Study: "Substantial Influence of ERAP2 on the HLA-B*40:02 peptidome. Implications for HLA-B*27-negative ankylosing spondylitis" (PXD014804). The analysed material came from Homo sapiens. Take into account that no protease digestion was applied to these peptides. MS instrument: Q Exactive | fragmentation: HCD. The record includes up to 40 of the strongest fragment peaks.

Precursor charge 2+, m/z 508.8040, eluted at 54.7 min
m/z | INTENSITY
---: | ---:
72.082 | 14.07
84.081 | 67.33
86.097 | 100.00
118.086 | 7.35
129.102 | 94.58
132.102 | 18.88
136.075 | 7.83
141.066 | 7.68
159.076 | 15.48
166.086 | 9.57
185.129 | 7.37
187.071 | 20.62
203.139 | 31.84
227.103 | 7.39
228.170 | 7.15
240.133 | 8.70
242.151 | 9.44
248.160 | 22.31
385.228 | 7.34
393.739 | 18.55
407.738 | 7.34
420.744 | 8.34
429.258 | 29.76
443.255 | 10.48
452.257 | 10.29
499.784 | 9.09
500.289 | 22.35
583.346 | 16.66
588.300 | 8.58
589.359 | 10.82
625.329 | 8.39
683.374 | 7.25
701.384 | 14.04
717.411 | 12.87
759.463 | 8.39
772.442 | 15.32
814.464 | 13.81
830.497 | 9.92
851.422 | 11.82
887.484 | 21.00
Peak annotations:
mz,ion
84.081,K-NH3 immonium
86.097,L/I immonium
132.102,y1
185.129,y2-H2O
203.139,y2
240.133,b2-H2O
407.738,b7++
443.255,b8++
500.289,p-NH3++
588.300,b5
683.374,b6-H2O
701.384,b6
759.463,y7
814.464,b7
Top candidate: KEDSKLIAL (prob. 0.99)
Elemental formula: C45H81N11O15; Error: +2.1 ppm; Cleavages seen: 5 of 8; Protein: Ubiquitin carboxyl-terminal hydrolase 48 (USP48, Q86UV5); Residues: 790-798; Order not fixed by the main ion series: K1-E2, D3-K5